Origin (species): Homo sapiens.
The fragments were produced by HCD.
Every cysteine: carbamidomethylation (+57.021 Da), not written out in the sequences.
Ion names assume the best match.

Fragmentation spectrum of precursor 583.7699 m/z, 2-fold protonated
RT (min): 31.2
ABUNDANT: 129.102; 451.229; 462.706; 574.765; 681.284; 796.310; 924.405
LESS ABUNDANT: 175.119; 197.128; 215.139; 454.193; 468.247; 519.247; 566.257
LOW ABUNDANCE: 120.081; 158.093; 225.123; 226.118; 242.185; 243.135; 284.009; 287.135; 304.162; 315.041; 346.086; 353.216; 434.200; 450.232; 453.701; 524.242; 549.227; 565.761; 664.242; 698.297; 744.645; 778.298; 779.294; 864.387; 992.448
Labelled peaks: 120.08 [Imm-F]; 158.09 [y1-NH3]; 175.12 [y1]; 215.14 [a2]; 225.12 [b2-H2O]; 242.19 [int. LK]; 243.14 [b2]; 287.14 [y2-NH3]; 304.16 [y2]; 346.09 [int. DDD]; 353.22 [b3-H2O]; 434.20 [y3-NH3]; 451.23 [y3]; 453.70 [y7-H2O^2]; 454.19 [y7-NH3^2]; 462.71 [y7^2]; 468.25 [b4-H2O]; 519.25 [y8^2]; 549.23 [y4-NH3]; 566.26 [y4]; 574.77 [parent-H2O^2]; 681.28 [y5]; 698.30 [b6-H2O]; 778.30 [y6-H2O]; 796.31 [y6]; 924.41 [y7]
Shortlist:
1. ELKDDDFER | 99%
Mods: none | Formula: C49H75N13O20 | Monoisotopic mass: 1165.5251 Da | Matched intensity: 84% | Bond coverage: 8 of 8 | Observed mass: 1165.525 Da